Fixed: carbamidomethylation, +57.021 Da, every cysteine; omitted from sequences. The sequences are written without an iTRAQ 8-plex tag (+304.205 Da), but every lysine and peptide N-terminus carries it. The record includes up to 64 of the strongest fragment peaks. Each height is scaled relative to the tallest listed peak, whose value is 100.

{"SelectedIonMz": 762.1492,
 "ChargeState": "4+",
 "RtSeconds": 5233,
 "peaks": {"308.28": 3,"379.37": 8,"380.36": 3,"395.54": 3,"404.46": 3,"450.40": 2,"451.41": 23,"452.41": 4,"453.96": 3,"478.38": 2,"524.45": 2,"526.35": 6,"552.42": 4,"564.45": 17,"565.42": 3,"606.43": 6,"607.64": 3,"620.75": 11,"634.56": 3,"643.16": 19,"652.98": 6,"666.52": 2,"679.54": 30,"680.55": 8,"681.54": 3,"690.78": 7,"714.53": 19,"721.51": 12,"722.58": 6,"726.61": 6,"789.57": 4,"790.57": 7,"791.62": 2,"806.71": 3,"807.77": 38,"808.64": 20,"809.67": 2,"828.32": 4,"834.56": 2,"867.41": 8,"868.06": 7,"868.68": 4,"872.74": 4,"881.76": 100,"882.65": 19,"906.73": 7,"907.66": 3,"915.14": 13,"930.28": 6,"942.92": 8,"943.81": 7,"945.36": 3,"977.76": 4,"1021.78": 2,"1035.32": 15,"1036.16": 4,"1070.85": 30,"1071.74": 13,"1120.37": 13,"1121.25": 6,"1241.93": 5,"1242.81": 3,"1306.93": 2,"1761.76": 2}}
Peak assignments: no ion series assigned
Best match: not identified
Observed mass: 3044.568 Da

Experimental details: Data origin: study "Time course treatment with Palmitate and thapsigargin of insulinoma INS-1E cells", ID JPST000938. The sample derives from Rattus rattus. Conditions of this sample: material: INS-1E insulinoma cells; strain: INS-1E. Digestion: trypsin. Mass spectrometer LTQ Orbitrap Velos, fragmentation CID. Fragment masses are of low resolution, good to about 0.5 m/z.